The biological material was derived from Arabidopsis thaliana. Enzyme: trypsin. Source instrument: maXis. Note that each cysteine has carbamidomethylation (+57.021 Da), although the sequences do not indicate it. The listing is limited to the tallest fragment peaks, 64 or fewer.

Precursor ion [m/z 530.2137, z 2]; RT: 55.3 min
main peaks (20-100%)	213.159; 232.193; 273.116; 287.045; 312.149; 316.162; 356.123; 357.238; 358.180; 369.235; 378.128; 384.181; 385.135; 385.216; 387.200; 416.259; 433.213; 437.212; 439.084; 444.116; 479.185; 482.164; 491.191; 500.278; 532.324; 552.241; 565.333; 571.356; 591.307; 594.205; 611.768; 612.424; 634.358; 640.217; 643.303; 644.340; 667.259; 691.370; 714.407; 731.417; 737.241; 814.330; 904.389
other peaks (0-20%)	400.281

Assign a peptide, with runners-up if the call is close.
NMFDDFDR, 0.98

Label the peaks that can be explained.
273.116 (y2-NH3), 437.212 (y3), 552.241 (y4), 667.259 (y5), 814.330 (y6)

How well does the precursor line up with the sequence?
By calculation the m/z is 530.2136, which means an error of +0.1 ppm.

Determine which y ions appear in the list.
y3, y4, y5 and y6.